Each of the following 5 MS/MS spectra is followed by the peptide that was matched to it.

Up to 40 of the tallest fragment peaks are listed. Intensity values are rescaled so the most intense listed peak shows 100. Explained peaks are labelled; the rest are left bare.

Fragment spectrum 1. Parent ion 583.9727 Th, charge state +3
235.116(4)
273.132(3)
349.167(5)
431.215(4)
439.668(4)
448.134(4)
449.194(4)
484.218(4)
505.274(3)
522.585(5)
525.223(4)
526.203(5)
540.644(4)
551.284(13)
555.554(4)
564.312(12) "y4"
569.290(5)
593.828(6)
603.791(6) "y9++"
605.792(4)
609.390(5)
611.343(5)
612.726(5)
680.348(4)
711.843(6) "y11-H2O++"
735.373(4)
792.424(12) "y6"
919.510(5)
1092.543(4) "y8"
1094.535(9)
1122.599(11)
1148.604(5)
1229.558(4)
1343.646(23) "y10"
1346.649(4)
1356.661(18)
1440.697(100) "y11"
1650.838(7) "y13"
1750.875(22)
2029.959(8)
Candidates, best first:
#1 VPLPHNYHIDFEIR (confidence 99%)
Mods: none; Monoisotopic mass: 1748.8998 Da; Intensity explained: 47%; Measured neutral mass: 1748.896 Da

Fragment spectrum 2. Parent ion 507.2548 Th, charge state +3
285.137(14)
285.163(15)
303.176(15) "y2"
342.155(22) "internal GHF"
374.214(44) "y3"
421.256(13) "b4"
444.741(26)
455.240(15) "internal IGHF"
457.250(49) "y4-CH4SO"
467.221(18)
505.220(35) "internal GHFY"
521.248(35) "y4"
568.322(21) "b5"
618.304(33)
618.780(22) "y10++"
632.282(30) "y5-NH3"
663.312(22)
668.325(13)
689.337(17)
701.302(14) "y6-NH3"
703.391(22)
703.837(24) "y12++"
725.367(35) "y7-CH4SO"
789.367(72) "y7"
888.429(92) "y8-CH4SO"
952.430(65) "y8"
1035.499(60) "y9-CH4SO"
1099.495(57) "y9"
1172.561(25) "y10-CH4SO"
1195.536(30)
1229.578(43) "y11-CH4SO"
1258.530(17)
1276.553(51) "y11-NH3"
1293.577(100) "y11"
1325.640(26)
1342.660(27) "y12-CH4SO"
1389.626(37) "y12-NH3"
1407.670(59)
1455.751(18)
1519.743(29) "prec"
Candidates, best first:
#1 IIGHFYAS(-18.01)QM(+15.99)AQR (confidence 90%)
Mods: dehydration on S8 and oxidation on M10; Monoisotopic mass: 1518.7402 Da; Intensity explained: 76%; Taxon: Mus musculus; Measured neutral mass: 1518.743 Da

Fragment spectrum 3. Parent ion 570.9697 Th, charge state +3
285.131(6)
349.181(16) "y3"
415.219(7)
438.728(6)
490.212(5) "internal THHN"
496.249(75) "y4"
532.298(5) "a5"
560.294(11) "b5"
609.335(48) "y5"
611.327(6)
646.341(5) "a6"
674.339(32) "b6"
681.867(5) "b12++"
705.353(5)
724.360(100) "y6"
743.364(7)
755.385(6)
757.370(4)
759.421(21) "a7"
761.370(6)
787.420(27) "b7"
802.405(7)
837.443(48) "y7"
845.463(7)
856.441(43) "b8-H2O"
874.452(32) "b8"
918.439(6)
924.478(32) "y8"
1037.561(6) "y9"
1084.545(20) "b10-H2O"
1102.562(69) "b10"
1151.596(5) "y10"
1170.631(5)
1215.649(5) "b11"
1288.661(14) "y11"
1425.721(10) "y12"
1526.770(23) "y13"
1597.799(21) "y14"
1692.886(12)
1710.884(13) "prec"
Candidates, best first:
#1 LATHHNLSLDIFSSR (confidence 99%)
Mods: none; Monoisotopic mass: 1709.8849 Da; Intensity explained: 89%; Measured neutral mass: 1709.887 Da

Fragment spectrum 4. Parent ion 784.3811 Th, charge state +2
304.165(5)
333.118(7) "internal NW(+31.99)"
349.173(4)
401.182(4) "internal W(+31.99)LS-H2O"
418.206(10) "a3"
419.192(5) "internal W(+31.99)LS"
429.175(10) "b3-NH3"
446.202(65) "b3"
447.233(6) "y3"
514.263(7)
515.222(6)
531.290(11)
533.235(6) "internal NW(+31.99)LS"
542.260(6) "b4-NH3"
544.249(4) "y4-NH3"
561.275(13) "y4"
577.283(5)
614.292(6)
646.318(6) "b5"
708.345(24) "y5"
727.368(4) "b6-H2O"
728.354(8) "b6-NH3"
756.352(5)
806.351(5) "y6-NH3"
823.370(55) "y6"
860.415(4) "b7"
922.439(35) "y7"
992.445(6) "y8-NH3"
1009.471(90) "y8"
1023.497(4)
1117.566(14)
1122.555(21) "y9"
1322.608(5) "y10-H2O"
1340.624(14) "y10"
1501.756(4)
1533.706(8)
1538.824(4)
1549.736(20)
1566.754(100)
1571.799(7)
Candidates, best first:
#1 LNW(+31.99)LSVDFNNWK (confidence 90%)
Mods: dioxidation on W3; Monoisotopic mass: 1566.7467 Da; Intensity explained: 66%; Taxon: Mus musculus; Measured neutral mass: 1566.748 Da

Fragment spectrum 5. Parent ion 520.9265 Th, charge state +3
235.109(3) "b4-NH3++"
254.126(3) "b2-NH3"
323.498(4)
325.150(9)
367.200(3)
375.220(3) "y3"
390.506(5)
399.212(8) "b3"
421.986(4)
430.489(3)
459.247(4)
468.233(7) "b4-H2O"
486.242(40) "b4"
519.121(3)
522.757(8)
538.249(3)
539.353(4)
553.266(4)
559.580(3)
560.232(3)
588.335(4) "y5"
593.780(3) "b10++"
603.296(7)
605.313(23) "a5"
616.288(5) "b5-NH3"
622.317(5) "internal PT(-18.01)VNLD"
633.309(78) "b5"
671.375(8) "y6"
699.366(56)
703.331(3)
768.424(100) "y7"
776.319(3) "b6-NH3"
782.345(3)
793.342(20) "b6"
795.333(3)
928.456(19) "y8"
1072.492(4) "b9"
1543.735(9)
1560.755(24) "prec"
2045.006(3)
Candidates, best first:
#1 RNQSFC(+57.02)PT(-18.01)VNLDK (confidence 90%)
Mods: carbamidomethylation on C6 and dehydration on T8; Monoisotopic mass: 1559.7515 Da; Intensity explained: 72%; Taxon: Mus musculus; Measured neutral mass: 1559.758 Da

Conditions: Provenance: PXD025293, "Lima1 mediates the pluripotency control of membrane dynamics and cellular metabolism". This one is from Mus musculus. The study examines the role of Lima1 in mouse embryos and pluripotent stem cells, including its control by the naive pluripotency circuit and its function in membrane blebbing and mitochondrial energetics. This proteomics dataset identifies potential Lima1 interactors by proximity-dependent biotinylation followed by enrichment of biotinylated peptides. The proteins were cleaved with trypsin. Run on timsTOF Pro. Multiply charged fragments may be listed at their singly charged m/z, since the data were charge-deconvoluted.